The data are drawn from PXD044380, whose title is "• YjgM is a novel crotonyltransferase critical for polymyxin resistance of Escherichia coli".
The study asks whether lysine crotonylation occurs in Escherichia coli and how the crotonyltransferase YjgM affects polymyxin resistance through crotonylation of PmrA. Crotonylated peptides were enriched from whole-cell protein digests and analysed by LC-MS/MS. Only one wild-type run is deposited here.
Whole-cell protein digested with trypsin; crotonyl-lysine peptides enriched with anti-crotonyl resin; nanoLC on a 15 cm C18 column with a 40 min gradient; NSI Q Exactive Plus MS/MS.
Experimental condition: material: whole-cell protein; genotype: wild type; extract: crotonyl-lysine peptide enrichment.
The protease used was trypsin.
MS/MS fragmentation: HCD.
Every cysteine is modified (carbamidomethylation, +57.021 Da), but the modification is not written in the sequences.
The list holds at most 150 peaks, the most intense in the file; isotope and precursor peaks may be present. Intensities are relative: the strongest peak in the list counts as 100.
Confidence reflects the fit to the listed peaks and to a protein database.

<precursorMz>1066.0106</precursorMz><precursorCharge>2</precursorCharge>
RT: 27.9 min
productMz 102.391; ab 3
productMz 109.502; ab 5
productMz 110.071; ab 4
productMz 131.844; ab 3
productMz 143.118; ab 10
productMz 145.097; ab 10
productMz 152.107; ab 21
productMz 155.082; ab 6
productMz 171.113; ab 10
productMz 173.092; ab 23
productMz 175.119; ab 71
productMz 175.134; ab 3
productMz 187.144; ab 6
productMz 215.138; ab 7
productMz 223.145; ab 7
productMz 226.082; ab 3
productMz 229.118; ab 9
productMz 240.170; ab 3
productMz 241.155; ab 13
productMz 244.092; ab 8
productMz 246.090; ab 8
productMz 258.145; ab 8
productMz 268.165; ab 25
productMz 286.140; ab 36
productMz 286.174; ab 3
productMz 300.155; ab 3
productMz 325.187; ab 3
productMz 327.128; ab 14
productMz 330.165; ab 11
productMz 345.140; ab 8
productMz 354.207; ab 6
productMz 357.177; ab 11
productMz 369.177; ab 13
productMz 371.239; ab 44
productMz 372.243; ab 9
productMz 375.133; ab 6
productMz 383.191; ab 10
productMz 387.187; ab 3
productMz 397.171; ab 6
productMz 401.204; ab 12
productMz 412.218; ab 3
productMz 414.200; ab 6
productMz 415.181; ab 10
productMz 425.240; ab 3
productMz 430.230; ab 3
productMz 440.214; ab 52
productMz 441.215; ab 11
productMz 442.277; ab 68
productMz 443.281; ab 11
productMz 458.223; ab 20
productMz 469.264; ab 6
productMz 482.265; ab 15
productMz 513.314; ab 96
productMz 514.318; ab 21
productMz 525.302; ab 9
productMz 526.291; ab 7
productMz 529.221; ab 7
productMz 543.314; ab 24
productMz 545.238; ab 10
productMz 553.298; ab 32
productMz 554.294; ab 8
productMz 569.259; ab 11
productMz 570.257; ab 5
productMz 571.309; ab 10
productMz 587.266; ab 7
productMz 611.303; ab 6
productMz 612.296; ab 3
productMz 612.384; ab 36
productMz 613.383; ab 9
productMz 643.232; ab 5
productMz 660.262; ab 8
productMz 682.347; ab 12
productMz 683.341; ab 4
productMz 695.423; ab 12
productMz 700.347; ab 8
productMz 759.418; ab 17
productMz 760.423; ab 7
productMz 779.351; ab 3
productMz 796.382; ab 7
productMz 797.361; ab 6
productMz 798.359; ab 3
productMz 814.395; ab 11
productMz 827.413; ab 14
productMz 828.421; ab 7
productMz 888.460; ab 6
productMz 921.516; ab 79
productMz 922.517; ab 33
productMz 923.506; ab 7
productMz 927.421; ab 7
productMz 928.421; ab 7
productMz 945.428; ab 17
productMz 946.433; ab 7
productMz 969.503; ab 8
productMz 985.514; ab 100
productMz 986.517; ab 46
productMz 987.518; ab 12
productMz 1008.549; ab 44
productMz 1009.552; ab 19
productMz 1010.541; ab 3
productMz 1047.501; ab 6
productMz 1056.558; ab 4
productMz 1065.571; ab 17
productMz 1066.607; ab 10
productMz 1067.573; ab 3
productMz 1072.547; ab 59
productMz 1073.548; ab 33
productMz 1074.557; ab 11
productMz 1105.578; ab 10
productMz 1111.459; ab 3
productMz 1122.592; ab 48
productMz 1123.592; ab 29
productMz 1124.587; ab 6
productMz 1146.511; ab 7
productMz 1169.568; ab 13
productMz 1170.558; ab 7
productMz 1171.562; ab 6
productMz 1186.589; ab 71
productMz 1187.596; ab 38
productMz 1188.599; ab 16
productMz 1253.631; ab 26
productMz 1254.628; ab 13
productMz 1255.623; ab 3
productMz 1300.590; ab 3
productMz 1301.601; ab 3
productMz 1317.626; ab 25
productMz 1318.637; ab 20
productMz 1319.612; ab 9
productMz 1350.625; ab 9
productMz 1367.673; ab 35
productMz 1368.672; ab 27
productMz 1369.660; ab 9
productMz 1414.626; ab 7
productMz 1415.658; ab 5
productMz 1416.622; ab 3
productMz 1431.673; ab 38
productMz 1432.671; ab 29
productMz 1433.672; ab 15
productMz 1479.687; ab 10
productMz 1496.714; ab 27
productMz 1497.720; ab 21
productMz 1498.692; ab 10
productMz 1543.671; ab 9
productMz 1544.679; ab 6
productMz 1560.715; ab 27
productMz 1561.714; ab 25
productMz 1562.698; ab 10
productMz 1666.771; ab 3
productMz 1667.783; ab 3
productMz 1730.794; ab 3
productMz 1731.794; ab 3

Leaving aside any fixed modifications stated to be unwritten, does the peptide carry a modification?
Yes - oxidation on M14 and crotonylation on K18.

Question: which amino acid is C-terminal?
It is arginine (R).

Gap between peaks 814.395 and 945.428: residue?
That is a gap of 131.033, so it matches methionine (M) (residue mass 131.040).

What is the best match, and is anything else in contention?
ATIDGLENMNSPEM(ox)VAAK(cr)R
Chance of being right: 99%

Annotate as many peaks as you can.
y8 = 985.514; y4 = 513.314; y8-CH4SO = 921.516; y1 = 175.119; y10 = 1186.589; y3 = 442.277; y9 = 1072.547; b5-H2O = 440.214; y10-CH4SO = 1122.592; y8 13C = 986.517; y2 = 371.239; y9-CH4SO = 1008.549; y10 13C = 1187.596; y12 = 1431.673; internal IDG = 286.140; y5 = 612.384; y12-CH4SO = 1367.673; y8-CH4SO 13C = 922.517; y9 13C = 1073.548; b6-H2O = 553.298; y12 13C = 1432.671; y10-CH4SO 13C = 1123.592; y12-CH4SO 13C = 1368.672; y13 = 1560.715; y13-CH4SO = 1496.714; y11-CH4SO = 1253.631; y13 13C = 1561.714; b3-H2O = 268.165; y11 = 1317.626; a6 = 543.314; b2 = 173.092; y13-CH4SO 13C = 1497.720; y4 13C = 514.318; b5 = 458.223; y11 13C = 1318.637; y9-CH4SO 13C = 1009.552; y6 = 759.418; b9 = 945.428; y10 13C2 = 1188.599; y12 13C2 = 1433.672; y10-NH3 = 1169.568; y11-CH4SO 13C = 1254.628; y6-CH4SO = 695.423; y8 13C2 = 987.518; b7-H2O = 682.347; b4 = 401.204; y3 13C = 443.281; b5-H2O 13C = 441.215; internal LEN = 357.177; y9 13C2 = 1074.557; internal TID = 330.165; b8 = 814.395; b4-H2O = 383.191; internal GL = 171.113; internal DGLE = 415.181; b6 = 571.309; internal GL-CO = 143.118; a2 = 145.097; internal ID = 229.118; y5 13C = 613.383; y2 13C = 372.243; internal EN = 244.092; b7 = 700.347; internal NM = 246.090; b9 13C = 946.433; b9-H2O = 927.421; b11 = 1146.511; internal TI = 215.138; b9-H2O 13C = 928.421; y6 13C = 760.423; b8-H2O = 796.382; b8-NH3 = 797.361; y10-CH4SO 13C2 = 1124.587; y7 = 888.460; internal TI-CO = 187.144; internal ENM = 375.133; b2-H2O = 155.082; internal GLEN = 414.200; internal GLE = 300.155; a5 = 430.230; b8-NH3 13C = 798.359; internal TIDG = 387.187; y11-CH4SO 13C2 = 1255.623; internal EN-H2O = 226.082; b3 = 286.174